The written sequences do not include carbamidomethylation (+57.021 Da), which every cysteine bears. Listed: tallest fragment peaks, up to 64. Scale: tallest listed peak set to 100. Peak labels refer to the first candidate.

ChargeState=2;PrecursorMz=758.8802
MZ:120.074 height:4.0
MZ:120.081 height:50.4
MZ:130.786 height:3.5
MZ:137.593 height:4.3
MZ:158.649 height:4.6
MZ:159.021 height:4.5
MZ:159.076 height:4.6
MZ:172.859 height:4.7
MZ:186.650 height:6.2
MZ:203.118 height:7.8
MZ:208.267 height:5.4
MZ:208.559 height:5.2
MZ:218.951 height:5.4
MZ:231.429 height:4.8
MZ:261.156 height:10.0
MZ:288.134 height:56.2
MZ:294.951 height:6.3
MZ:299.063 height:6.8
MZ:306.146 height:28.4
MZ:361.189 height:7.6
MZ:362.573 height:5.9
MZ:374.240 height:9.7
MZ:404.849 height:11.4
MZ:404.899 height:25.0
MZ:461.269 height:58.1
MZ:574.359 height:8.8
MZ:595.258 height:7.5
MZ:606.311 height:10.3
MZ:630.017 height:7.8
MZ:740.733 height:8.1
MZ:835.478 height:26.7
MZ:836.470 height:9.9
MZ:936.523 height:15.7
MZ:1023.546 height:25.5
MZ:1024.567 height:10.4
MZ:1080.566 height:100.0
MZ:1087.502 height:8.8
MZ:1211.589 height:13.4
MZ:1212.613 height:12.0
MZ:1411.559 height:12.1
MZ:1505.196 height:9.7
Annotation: Imm-F at 120.081, b2 at 159.076, y2 at 261.156, b3-18 at 288.134, b3 at 306.146, y3 at 374.240, y4 at 461.269, y5 at 574.359, y11^2 at 606.311, y7 at 835.478, y8 at 936.523, y9 at 1023.546, y10 at 1080.566, y11 at 1211.589
Proposed peptides: {"ASFMGSTFNISLNK": "99%"}
Modified residues: none
Calculated mass: 1515.7392 Da
Backbone bonds with an ion: 10 of 13
From protein: Bestrophin-1 (BEST1, O76090)
Residues the ladder does not order: A1-S2, F8-N9, N13-K14

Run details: The analysed material came from Homo sapiens. Protein digestion was performed with trypsin. Peptide fragmentation: HCD.